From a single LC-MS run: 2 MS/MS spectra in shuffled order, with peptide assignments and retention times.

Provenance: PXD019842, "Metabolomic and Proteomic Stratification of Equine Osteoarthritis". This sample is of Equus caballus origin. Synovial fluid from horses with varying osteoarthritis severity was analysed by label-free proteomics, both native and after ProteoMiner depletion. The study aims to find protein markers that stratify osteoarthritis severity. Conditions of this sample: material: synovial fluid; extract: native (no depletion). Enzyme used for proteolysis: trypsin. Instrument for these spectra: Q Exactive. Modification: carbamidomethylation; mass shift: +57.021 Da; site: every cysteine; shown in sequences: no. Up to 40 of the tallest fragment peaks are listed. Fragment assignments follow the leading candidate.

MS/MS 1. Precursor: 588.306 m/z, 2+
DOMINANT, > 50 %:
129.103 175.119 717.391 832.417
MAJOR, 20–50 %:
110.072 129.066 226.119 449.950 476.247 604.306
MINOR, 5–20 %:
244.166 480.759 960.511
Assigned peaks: y1 = 175.119; y4 = 476.247; y5 = 604.306; y6 = 717.391; y7 = 832.417; y8 = 960.511; y8 2+ = 480.759
Putative peptide: TNKDLQTAQ[Deamidated]R
P(correct): 90%
Competing matches: TNKDLQ[Deamidated]TAQR (prob. 5%)
The site of the modification is ambiguous.
Eluted at 15.9 min

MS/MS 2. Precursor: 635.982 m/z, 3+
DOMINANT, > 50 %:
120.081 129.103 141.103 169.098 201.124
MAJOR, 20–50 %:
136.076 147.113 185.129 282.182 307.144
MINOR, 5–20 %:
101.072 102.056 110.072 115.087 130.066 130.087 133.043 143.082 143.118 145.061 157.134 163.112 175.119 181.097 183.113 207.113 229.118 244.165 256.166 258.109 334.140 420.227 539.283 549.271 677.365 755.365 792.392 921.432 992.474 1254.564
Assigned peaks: y1 = 147.113; y2 = 307.144; y3 = 420.227; y4 = 549.271; y5 = 677.365; y6 = 792.392; y7 = 921.432; y8 = 992.474; y10 = 1254.564; y13 2+ = 755.365; b2 = 229.118; y1-H2O = 129.103; y1-NH3 = 130.087; a2 = 201.124; int ALA = 256.166; int AAD = 258.109; int LPA = 282.182; int ADF = 334.140; int PALAAD = 539.283; imm(E) = 102.056; imm(F) = 120.081; imm(C(cam)) = 133.043
Putative peptide: DLPALAADFAEDKEICK
P(correct): 99%
Competing matches: -
Eluted at 42.5 min